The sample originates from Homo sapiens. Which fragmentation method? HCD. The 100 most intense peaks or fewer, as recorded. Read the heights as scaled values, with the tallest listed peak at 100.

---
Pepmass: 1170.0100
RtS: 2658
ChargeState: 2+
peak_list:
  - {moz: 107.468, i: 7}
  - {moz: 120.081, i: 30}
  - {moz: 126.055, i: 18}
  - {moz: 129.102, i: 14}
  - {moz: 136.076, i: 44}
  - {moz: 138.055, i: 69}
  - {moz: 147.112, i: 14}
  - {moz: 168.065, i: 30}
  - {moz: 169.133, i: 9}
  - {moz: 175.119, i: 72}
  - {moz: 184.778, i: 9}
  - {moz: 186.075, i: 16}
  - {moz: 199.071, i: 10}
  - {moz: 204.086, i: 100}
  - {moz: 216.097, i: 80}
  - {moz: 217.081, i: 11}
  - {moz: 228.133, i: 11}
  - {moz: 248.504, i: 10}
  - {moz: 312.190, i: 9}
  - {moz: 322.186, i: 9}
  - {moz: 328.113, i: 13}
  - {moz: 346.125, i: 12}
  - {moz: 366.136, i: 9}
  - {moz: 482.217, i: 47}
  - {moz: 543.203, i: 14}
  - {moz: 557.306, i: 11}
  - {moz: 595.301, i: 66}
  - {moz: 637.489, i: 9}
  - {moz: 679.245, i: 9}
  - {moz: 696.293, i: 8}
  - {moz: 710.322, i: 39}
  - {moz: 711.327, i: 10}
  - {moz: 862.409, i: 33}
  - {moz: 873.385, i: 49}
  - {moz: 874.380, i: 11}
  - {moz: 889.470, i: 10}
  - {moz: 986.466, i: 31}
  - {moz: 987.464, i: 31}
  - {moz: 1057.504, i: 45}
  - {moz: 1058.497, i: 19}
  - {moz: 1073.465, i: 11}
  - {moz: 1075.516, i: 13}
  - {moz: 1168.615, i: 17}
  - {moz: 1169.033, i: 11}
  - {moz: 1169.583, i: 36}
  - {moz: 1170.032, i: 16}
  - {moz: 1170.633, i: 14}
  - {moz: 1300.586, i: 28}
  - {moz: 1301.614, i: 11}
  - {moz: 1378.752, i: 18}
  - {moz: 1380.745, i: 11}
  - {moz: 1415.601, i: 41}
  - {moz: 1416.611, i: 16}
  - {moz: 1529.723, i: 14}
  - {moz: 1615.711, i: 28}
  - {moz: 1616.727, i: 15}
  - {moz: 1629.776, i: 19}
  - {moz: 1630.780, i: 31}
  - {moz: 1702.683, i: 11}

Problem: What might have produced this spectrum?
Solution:
#1 NTDETYSIDNEALYDIC[Carbamidomethyl]FR | 99%

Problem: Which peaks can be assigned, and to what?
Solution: 216.097: b2, 175.119: y1, 595.301: y4, 873.385: y6, 482.217: y3, 1057.504: y8, 136.076: Y immonium, 1415.601: y11, 710.322: y5, 986.466: y7, 987.464: y7 iso1, 120.081: F immonium, 1615.711: y13, 1300.586: y10, 1416.611: y11 iso1, 1616.727: y13 iso1, 543.203: b5-18, 217.081: internal TD, 199.071: b2-17, 711.327: y5 iso1, 322.186: y2

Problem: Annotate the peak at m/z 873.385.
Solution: m/z: 873.385 | Ion: y6 | Description: the last 6 residues (YDICFR), charge 1+

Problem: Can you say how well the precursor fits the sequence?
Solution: Taking 1170.0103 as the calculated m/z, the error equals -0.2 ppm.

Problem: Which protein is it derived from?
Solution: Tubulin beta-2A chain (TUBB2A, Q13885), residues 195 to 213.

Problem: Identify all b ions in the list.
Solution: b2.